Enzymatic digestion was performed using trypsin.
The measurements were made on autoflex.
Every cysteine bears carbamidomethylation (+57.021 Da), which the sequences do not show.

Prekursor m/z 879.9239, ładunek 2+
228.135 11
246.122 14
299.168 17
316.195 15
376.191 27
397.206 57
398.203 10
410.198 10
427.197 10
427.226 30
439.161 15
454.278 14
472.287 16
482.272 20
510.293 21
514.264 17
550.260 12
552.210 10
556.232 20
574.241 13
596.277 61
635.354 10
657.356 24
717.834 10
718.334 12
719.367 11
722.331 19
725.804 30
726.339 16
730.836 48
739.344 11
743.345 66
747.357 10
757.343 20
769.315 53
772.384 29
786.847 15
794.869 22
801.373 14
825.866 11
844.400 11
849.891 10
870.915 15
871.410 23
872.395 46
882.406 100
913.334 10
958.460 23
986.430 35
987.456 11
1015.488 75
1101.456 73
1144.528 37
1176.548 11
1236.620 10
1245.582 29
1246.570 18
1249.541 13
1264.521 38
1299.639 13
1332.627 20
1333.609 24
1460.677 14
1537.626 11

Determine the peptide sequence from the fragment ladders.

Precursor: m/z 879.9239; charge: 2+; neutral mass: 1757.833 Da.

y fragments, read from the C-terminus, starting with one water and one proton (19.018):
y? 397.206: +378.188 = residues left unassigned
y? 510.293: +113.087 = L/I
y? 657.356: +147.063 = F
y? 772.384: +115.028 = D
y? 958.460: +186.076 = W
y? 1015.488: +57.028 = G
y? 1144.528: +129.040 = E
y? 1245.582: +101.054 = T
y? 1332.627: +87.045 = S
y? 1460.677: +128.050 = Q
From the final y ion to the whole peptide (MH+): 298.16 = residues left unassigned

b series, N-terminal end first, starting from the mass of a proton (1.007):
b? 228.135: +227.128 = a gap that fits A + R, or L/I + N, or Q + V (order open)
b? 299.168: +71.033 = A
b? 427.226: +128.058 = Q
b? 514.264: +87.038 = S
b? 801.373: +287.109 = a gap that fits T + W (order open)
b? 987.456: +186.083 = W
b? 1249.541: +262.085 = a gap that fits D + F, or M + M (order open)

That gives (227.128 Da)AQSTEGWDFL(378.188 Da); these steps do not settle the rest. L stands for leucine or isoleucine, which have the same mass.

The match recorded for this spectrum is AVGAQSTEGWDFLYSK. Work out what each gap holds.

227.128 = AVG (calculated 227.127)
378.188 = YSK (calculated 378.190)
Calculated mass 1757.826 Da; observed 1757.833 Da.

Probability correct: 99%
Ion assignments:
b3 228.135
b4 299.168
y3 397.206
b5-NH3 410.198
b5 427.226
y4 510.293
b6 514.264
y5 657.356
y12-NH3^2+ 722.331
b8-H2O 726.339
y12^2+ 730.836
y13-H2O^2+ 757.343
y6 772.384
y14^2+ 794.869
b9 801.373
y15^2+ 844.400
parent-H2O^2+ 870.915
parent-NH3^2+ 871.410
y7 958.460
b10 987.456
y8 1015.488
y9 1144.528
y10 1245.582
b12 1249.541
y11 1332.627
y12 1460.677